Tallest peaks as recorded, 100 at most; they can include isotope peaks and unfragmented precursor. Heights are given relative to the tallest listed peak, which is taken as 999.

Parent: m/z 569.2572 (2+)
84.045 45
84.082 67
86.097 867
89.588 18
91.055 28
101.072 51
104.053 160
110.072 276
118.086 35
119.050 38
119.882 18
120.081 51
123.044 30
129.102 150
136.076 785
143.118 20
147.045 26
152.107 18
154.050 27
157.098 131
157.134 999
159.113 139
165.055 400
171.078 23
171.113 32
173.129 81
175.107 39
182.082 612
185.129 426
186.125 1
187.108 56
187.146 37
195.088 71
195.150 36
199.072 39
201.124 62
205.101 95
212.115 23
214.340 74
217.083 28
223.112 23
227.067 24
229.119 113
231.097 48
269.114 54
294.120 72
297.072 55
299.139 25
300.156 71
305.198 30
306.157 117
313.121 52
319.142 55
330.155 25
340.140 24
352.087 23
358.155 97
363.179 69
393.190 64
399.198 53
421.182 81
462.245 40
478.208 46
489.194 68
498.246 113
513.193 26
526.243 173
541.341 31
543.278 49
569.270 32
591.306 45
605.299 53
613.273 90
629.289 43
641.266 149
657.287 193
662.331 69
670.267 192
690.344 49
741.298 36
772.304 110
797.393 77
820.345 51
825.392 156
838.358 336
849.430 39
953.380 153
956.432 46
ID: ALDPAHGYMY (confidence 0.99)
Modified residues: none; Error: +3.3 ppm; Backbone bonds with an ion: 7 of 9; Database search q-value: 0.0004; Source protein: Low-density lipoprotein receptor-related protein 5 (LRP5, O75197); Residues: 157-166; Taxon: Homo sapiens; Precursor neutral mass: 1136.500 Da
Labelled peaks: imm L/I (86.097); imm M (104.053); imm H (110.072); imm Y (136.076); a2 (157.134); y1 (182.082); b2 (185.129); internal-HG (195.088); internal-LD-CO (201.124); internal-LD (229.119); b3 (300.156); internal-PAH (306.157); y2 (313.121); internal-HGY (358.155); internal-PAHG (363.179); internal-DPAH (421.182); internal-HGYM (489.194); internal-PAHGY (526.243); internal-PAHGYM (657.287); b7 (662.331); y5 (670.267); y6 (741.298); a8 (797.393); b8 (825.392); y7 (838.358); y8 (953.380); b9 (956.432)

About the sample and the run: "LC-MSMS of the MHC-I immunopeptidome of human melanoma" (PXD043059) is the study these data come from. Sample source (organism): Homo sapiens. Sample details: extract: MHC class I immunoprecipitated peptides. No protease was added before measurement. Mass spectrometer: orbitrap.